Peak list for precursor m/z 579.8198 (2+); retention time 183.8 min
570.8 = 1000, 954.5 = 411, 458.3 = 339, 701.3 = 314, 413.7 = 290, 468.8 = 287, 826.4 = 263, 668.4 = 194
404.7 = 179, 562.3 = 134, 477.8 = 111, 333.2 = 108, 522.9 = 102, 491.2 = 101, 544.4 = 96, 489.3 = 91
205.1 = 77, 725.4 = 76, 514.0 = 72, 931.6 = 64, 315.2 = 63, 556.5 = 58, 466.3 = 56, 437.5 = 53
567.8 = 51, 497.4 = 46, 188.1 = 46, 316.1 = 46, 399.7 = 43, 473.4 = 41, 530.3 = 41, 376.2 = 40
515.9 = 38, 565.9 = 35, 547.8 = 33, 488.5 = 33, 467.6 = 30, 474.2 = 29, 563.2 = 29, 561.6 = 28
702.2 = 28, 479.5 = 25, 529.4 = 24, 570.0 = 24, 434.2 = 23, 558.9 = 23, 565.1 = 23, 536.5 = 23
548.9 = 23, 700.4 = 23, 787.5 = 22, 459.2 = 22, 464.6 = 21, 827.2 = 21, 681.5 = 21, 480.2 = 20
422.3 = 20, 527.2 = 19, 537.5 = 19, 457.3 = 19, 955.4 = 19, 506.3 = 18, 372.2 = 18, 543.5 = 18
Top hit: (+229.16)-EVPLGTQW, firm
Modified residues: a TMT 6/10/11-plex tag on the N-terminus | Precursor mass error: -2.9 ppm | Explained intensity: 54% | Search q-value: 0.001 | From protein: Acetyl-coenzyme A thioesterase (Acot12, Q99NB7) | Position in protein: 337-344 | Neutral mass: 1157.625 Da | Order not shown by the fragments: E1-V2, P3-L4
Fragment ions:
570.8 = 1000 <prec-H2O(2+)>, 954.5 = 411 <b7>, 458.3 = 339 <b2>, 701.3 = 314 <y6>, 413.7 = 290 <none>, 468.8 = 287 <none>, 826.4 = 263 <b6>, 668.4 = 194 <b4>
404.7 = 179 <none>, 562.3 = 134 <none>, 477.8 = 111 <none>, 333.2 = 108 <y2>, 522.9 = 102 <none>, 491.2 = 101 <y4>, 544.4 = 96 <none>, 489.3 = 91 <none>
205.1 = 77 <y1>, 725.4 = 76 <b5>, 514.0 = 72 <none>, 931.6 = 64 <none>, 315.2 = 63 <y2-H2O>, 556.5 = 58 <none>, 466.3 = 56 <none>, 437.5 = 53 <none>
567.8 = 51 <none>, 497.4 = 46 <none>, 188.1 = 46 <none>, 316.1 = 46 <none>, 399.7 = 43 <none>, 473.4 = 41 <none>, 530.3 = 41 <none>, 376.2 = 40 <none>
515.9 = 38 <none>, 565.9 = 35 <none>, 547.8 = 33 <none>, 488.5 = 33 <none>, 467.6 = 30 <none>, 474.2 = 29 <none>, 563.2 = 29 <none>, 561.6 = 28 <none>
702.2 = 28 <y6+i>, 479.5 = 25 <none>, 529.4 = 24 <none>, 570.0 = 24 <none>, 434.2 = 23 <y3>, 558.9 = 23 <none>, 565.1 = 23 <none>, 536.5 = 23 <none>
548.9 = 23 <none>, 700.4 = 23 <none>, 787.5 = 22 <none>, 459.2 = 22 <b2+i>, 464.6 = 21 <none>, 827.2 = 21 <none>, 681.5 = 21 <none>, 480.2 = 20 <none>
422.3 = 20 <none>, 527.2 = 19 <none>, 537.5 = 19 <none>, 457.3 = 19 <none>, 955.4 = 19 <b7+i>, 506.3 = 18 <none>, 372.2 = 18 <none>, 543.5 = 18 <none>

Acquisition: Sample species: Rattus norvegicus. The protease used was trypsin. How were the spectra acquired? On Orbitrap Fusion Lumos, using CID. Fragment tolerance: 0.5 m/z.